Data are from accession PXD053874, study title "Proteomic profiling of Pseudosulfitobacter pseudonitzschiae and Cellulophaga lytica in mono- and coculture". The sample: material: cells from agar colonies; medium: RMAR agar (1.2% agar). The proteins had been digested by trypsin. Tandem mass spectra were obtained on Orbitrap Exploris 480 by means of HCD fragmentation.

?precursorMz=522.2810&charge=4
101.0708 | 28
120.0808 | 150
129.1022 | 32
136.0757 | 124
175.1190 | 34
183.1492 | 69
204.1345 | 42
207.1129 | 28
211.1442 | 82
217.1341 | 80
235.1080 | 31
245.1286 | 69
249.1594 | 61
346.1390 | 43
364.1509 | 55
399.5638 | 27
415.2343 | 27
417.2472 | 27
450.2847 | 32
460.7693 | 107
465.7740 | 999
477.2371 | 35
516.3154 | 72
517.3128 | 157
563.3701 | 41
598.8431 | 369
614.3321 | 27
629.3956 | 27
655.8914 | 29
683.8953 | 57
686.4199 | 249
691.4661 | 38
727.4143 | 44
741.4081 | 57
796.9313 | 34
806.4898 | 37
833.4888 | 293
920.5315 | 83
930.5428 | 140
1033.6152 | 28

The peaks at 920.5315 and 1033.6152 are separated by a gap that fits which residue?
The interval measures 113.0837 and matches leucine or isoleucine (L/I), residue mass 113.0841.

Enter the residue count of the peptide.
The peptide has 17 residues.

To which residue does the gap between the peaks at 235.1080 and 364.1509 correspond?
Difference 129.0429, in line with glutamate (E) (residue mass 129.0426).

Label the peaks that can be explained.
101.0708 is imm Q, 120.0808 is imm F, 136.0757 is imm Y, 175.1190 is y1, 207.1129 is a2, 217.1341 is y3-17(2+), 235.1080 is b2, 346.1390 is b3-18, 364.1509 is b3, 399.5638 is y9(3+), 450.2847 is y3, 460.7693 is y7(2+), 477.2371 is b4, 517.3128 is y8(2+), 563.3701 is y4, 598.8431 is y9(2+), 683.8953 is y11(2+), 691.4661 is y5, 741.4081 is y12(2+), 796.9313 is y13-17(2+), 806.4898 is y6, 920.5315 is y7, 1033.6152 is y8

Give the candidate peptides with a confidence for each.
{"FSELQDGIYLNDKLFKR": "99%"}
Probable co-eluting peptide: IPFGIAQIGK, 2+, precursor 522.32. Ions: 204.1345 is y2, 211.1442 is b2, 415.2343 is b4, 516.3154 is y5, 629.3956 is y6, 686.4199 is y7, 727.4143 is b7, 833.4888 is y8, 930.5428 is y9